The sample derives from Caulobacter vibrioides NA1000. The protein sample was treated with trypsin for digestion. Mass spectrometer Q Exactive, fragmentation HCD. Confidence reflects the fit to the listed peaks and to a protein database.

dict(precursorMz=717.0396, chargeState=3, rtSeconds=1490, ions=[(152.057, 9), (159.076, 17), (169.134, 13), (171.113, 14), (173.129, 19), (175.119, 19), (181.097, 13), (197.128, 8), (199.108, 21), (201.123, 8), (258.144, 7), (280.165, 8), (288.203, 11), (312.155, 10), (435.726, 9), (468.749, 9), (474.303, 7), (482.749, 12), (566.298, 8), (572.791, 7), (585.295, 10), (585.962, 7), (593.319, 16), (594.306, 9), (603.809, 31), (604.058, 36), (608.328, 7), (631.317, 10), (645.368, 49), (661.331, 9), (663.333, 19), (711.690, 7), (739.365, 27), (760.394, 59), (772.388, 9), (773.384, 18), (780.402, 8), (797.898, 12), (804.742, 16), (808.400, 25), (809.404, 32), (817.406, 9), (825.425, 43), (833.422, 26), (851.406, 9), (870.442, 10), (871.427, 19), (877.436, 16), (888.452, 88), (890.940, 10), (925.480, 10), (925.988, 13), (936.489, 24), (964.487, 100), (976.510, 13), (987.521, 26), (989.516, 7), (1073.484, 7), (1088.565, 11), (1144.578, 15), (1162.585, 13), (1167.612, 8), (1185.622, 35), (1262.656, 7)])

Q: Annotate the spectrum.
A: b7 at 964.487; y8 at 888.452; y7 at 760.394; y6 at 645.368; y11 at 1185.622; y9 at 987.521; b6 at 808.400; a7 at 936.489; PT internal at 199.108; TV-CO internal at 173.129; y8-NH3 at 871.427; y1 at 175.119; y11++ at 593.319; b9-H2O at 1144.578; PT-CO internal at 171.113; PT-H2O internal at 181.097; b9 at 1162.585; b7++ at 482.749; y2 at 288.203; y10 at 1088.565; y8-H2O at 870.442; y8-H2O++ at 435.726; b5 at 661.331; a6 at 780.402; y11-H2O at 1167.612; TV internal at 201.123; y4 at 474.303; b9-H2O++ at 572.791

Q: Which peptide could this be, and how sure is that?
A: LERDFFK(+27.99)PTVQDGNSVLR (0.90)

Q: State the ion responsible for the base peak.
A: m/z 964.487 is b7: the first 7 residues (LERDFFK), charge 1+.